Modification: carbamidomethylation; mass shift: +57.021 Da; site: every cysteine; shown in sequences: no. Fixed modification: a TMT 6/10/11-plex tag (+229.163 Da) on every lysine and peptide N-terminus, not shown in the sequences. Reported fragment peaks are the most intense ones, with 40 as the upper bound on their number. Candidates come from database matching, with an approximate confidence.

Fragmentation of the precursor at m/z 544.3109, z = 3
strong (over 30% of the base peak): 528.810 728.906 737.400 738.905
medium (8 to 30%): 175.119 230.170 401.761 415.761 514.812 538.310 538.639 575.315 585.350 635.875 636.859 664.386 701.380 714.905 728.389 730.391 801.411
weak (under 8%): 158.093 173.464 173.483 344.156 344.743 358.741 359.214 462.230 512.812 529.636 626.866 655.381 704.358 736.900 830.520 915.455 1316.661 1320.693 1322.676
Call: EKNPELTGER
Estimated probability: 99%
Alternative assignments: none
Modified residues: only the fixed ones
Formula: C64[13C]8H121N17[15N]2O23
Error: +1.0 ppm
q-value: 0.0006
Measured neutral mass: 1629.911 Da
Order not shown by the fragments: none
Peak identities:
  158.093 y1-NH3
  175.119 y1
  230.170 tag ion
  344.156 y3-NH3
  358.741 b2^2
  359.214 b1
  415.761 b3^2
  462.230 y4
  528.810 b5^2
  538.310 p-H2O^3
  538.639 p-NH3^3
  575.315 y5
  585.350 b6^2
  626.866 b7-H2O^2
  635.875 b7^2
  636.859 y9^2
  655.381 b8-H2O^2
  664.386 b8^2
  704.358 y6
  728.906 b9^2
  801.411 y7
  830.520 b3
  915.455 y8

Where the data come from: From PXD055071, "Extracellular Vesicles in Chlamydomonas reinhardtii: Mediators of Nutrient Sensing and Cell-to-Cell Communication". Taxonomy: Chlamydomonas reinhardtii. The sample: material: extracellular vesicles from culture medium. Protein digestion was performed with trypsin. Setup: Orbitrap Fusion, HCD.